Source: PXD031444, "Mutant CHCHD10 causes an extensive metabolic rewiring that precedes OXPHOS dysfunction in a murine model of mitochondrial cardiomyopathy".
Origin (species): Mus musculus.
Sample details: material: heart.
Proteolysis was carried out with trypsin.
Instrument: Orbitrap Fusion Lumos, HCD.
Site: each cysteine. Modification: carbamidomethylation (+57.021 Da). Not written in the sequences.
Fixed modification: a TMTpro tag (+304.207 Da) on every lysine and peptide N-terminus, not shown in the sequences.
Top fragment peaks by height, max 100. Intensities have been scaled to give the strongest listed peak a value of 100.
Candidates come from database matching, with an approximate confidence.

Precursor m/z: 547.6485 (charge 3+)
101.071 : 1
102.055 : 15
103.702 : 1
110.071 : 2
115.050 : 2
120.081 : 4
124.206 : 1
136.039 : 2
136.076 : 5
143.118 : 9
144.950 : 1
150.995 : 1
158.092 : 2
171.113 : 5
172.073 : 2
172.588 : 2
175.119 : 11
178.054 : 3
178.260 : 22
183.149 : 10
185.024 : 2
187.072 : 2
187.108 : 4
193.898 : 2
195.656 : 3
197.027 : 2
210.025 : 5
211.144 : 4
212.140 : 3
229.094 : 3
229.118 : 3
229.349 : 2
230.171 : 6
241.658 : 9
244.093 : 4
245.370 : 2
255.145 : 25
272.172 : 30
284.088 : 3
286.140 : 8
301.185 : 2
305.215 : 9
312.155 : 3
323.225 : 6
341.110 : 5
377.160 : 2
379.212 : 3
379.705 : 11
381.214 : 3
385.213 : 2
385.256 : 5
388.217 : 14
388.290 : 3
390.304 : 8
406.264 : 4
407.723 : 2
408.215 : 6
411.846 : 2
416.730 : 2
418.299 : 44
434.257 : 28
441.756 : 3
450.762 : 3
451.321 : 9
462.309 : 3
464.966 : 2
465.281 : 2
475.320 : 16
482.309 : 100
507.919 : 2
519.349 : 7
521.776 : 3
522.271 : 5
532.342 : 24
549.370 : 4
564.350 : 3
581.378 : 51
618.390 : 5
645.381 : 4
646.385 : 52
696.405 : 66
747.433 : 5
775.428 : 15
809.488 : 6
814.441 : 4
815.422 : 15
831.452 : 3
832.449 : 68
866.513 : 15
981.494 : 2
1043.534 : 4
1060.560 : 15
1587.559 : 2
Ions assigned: y1 at 175.12, y2 at 272.17, y3 at 385.26, y4 at 482.31, y4++ at 241.66, y5 at 581.38, y6 at 696.41, y7 at 809.49, y8 at 866.51, b1 at 418.30, b2 at 475.32, b3 at 532.34, b4 at 646.39, b5 at 775.43, b6 at 832.45, b8 at 1060.56, y1-NH3 at 158.09, y2-NH3 at 255.15, y4-NH3 at 465.28, y5-NH3 at 564.35, b6-H2O at 814.44, b6-NH3 at 815.42, b8-NH3 at 1043.53, a1 at 390.30, a4 at 618.39, a5 at 747.43, internal GG at 115.05, internal GI-CO at 143.12, internal GI at 171.11, internal GN at 172.07, internal PI-CO at 183.15, internal EG at 187.07, internal PI at 211.14, internal GGN at 229.09, internal ID at 229.12, internal NE at 244.09, internal GID at 286.14, internal DVP at 312.16, imm. E at 102.06, tag ion at 305.22
Candidate sequences:
1. IGGNEGIDVPIPR: secure, 99%
Mass error: +1.1 ppm
Matched intensity: 75%
Protein match: Far upstream element-binding protein 1 (Fubp1, Q91WJ8)
Organism: Mus musculus
Neutral mass: 1639.924 Da
Stretches of unproven order: none